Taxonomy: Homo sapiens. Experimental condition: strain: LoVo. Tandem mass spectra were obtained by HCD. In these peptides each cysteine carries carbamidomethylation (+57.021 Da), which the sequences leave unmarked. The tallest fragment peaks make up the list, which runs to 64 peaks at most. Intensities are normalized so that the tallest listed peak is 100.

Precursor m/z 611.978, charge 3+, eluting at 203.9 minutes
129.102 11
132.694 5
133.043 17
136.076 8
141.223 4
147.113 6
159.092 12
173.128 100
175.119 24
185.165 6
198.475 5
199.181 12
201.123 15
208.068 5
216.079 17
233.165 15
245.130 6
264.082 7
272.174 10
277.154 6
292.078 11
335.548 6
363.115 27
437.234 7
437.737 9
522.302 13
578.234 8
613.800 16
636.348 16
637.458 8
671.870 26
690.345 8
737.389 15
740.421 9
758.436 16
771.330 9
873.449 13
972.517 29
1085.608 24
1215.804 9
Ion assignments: 133.043 Imm-C(cam); 136.076 Imm-Y; 159.092 Imm-W; 173.128 a(2); 175.119 y(1); 201.123 b(2); 264.082 int CM-CO; 292.078 int CM; 363.115 int CMA; 437.234 y(7)^2; 522.302 y(4); 636.348 y(10)^2; 671.870 y(11)^2; 737.389 y(12)^2; 758.436 y(6); 873.449 y(7); 972.517 y(8); 1085.608 y(9)
Leading candidate: SLCMAWLVDHVYAIR, near certain
Elemental formula: C83H128N22O21S2; Share of listed intensity explained: 67%; Cleavages seen: 10 of 14